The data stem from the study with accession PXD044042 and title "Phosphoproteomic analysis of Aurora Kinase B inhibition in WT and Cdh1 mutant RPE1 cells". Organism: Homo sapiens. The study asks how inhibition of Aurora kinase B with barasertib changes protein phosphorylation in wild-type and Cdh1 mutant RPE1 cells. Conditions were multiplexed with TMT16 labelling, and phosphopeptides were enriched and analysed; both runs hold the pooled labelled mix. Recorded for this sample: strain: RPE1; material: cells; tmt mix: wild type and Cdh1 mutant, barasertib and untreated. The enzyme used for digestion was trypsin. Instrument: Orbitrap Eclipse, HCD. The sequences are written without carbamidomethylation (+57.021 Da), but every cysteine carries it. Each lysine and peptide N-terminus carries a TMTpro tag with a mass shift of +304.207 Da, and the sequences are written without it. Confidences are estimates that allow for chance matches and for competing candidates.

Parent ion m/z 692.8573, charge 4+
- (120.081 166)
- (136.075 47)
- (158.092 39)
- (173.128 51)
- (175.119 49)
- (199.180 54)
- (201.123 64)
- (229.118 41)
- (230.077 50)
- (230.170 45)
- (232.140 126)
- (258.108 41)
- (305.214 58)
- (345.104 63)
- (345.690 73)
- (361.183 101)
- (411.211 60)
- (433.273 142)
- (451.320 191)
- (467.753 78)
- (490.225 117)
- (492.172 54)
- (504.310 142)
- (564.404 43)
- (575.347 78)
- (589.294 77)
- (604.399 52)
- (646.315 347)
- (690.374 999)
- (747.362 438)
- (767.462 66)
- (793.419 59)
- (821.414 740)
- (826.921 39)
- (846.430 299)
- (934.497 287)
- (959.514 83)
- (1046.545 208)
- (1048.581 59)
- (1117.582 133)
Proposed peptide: QAADMILLDDNFASIVTGVEEGR
Posterior probability: 0.99
Close rivals: none in contention
Formula: C113[13C]7H195N29[15N]2O41S; Precursor mass error: -0.8 ppm; Intensity explained: 86%; Bond coverage: 17 of 22; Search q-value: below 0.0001; Order taken from the database: L7-F12
Identified fragments: b_4 = 690.374, b_5 = 821.414, y_7 = 747.362, y_6 = 646.315, y_8 = 846.430, b_6 = 934.497, y_10 = 1046.545, imm(F) = 120.081, b_1 = 433.273, b_2 = 504.310, y_11 = 1117.582, y_2 = 232.140, y_4 = 490.225, y_3 = 361.183, y_9 = 959.514, b_3 = 575.347, y_5 = 589.294, internal SI = 201.123, internal DDN = 345.104, a_5 = 793.419, tag ion = 305.214, internal DDNF = 492.172, internal SI-CO = 173.128, internal DN = 230.077, y_1 = 175.119, internal AAD = 258.108, internal LD = 229.118, y_1-NH3 = 158.092